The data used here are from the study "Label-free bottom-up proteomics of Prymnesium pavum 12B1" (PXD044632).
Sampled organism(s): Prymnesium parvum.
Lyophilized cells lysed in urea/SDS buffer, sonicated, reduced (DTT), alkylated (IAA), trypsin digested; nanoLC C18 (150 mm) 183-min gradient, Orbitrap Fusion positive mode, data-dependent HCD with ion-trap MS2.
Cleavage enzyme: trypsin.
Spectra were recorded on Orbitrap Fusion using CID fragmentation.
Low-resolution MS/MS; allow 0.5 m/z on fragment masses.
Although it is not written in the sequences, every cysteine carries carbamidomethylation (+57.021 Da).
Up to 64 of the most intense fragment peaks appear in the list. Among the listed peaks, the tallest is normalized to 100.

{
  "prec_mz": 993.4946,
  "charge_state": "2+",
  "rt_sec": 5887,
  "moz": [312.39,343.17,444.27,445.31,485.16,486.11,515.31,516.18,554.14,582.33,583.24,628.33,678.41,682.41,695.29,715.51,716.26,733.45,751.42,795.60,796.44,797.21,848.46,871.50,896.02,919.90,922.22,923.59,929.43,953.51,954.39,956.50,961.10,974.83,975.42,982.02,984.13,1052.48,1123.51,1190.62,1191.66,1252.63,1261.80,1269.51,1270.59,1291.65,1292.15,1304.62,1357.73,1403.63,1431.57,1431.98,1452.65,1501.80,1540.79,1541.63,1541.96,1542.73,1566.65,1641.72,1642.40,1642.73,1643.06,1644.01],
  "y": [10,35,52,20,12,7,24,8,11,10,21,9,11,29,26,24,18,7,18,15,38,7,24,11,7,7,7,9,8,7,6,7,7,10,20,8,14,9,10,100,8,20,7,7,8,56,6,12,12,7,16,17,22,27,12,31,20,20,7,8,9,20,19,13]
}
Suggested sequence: (fo)-LVDEPITPSSAGLTTEEAK 0.40
Precursor neutral mass: 1984.975 Da
Identified fragments:
485.16 → b4
582.33 → b5
678.41 → y6
695.29 → b6
751.42 → y15(2+)
796.44 → b7
848.46 → y8
1190.62 → y12
1191.66 → y12 13C
1291.65 → y13
1501.80 → y15